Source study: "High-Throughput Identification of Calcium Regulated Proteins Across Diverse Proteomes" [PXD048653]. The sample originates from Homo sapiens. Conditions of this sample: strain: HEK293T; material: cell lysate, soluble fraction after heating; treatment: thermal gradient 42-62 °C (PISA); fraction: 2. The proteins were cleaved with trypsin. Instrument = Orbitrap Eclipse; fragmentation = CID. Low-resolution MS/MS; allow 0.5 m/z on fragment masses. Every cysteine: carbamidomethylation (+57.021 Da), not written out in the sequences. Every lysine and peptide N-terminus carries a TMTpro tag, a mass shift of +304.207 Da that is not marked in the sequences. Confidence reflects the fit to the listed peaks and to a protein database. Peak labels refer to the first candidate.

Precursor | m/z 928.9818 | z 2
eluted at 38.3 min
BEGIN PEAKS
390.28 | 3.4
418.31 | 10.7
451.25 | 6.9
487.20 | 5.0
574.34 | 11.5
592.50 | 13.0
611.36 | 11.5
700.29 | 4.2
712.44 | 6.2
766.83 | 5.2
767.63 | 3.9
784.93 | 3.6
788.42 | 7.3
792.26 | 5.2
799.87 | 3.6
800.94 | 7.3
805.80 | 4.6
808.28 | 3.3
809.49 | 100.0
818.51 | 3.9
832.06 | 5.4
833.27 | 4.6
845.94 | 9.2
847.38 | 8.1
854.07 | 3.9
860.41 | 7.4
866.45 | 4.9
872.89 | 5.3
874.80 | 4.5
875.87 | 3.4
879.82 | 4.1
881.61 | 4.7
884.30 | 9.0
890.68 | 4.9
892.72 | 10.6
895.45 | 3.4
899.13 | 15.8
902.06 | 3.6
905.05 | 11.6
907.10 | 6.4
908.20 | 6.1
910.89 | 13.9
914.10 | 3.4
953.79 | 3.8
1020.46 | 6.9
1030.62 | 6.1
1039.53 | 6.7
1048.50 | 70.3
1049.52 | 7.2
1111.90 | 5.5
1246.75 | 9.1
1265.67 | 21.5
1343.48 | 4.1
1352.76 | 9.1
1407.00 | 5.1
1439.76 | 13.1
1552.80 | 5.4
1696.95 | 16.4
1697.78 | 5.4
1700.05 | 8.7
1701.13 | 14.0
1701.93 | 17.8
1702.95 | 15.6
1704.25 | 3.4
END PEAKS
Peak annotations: 451.25 [y1 +K], 611.36 [y2 +C], 712.44 [y3 +T], 809.49 [y4 +P], 1039.53 [y6 +DD], 1265.67 [y8 +PE], 1352.76 [y9 +S], 1439.76 [y10 +S], 418.31 [b1 +L], 592.50 [b3 +SS], 818.51 [b5 +PE], 1048.50 [b7 +DD], 1246.75 [b9 +PT], 574.34 [b3-18], 1030.62 [b7-18], 390.28 [a1], 1049.52 [b7+i]
Interpretation: LSSPEDDPTCK
Probability correct: 0.99
Theoretical neutral mass: 1855.9483 Da
Precursor mass error: +0.4 ppm
Explained intensity: 49%
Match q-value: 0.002
Protein match: Dipeptidyl peptidase 8 (DPP8, Q6V1X1)
Protein positions: 602-612
Taxon: Homo sapiens
Order not shown by the fragments: P4-E5